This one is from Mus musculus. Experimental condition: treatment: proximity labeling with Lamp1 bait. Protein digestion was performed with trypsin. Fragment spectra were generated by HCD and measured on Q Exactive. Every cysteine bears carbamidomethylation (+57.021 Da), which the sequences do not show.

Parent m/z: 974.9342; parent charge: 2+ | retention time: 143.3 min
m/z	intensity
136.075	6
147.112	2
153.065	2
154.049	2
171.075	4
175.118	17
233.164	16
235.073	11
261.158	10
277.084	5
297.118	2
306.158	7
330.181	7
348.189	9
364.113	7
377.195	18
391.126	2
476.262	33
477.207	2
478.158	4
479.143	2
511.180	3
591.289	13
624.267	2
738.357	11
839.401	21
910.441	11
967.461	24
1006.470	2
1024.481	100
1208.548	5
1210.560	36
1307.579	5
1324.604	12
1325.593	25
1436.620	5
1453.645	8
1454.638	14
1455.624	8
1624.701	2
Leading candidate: LFSM(+15.99)EN(+0.98)WGGATFDVAMR, probability 50%; else LFSM(+15.99)ENWGGATFDVAMR selected as M+1, probability 45%
Neutral mass: 1947.854 Da
Peak labels, assuming the first:
- y1, 175.12
- a2, 233.16
- internal SM(+15.99), 235.07
- b2, 261.16
- internal M(+15.99)E, 277.08
- y2, 306.16
- b3-H2O, 330.18
- b3, 348.19
- internal SM(+15.99)E, 364.11
- y3, 377.20
- y4, 476.26
- internal SM(+15.99)EN(+0.98), 479.14
- internal FSM(+15.99)E, 511.18
- y5, 591.29
- b5, 624.27
- y6, 738.36
- y7, 839.40
- y8, 910.44
- y9, 967.46
- y10-H2O, 1006.47
- y10, 1024.48
- y11, 1210.56
- y12-H2O, 1307.58
- y12, 1325.59
- y13-H2O, 1436.62
- y13, 1454.64
- y15-CH4SO, 1624.70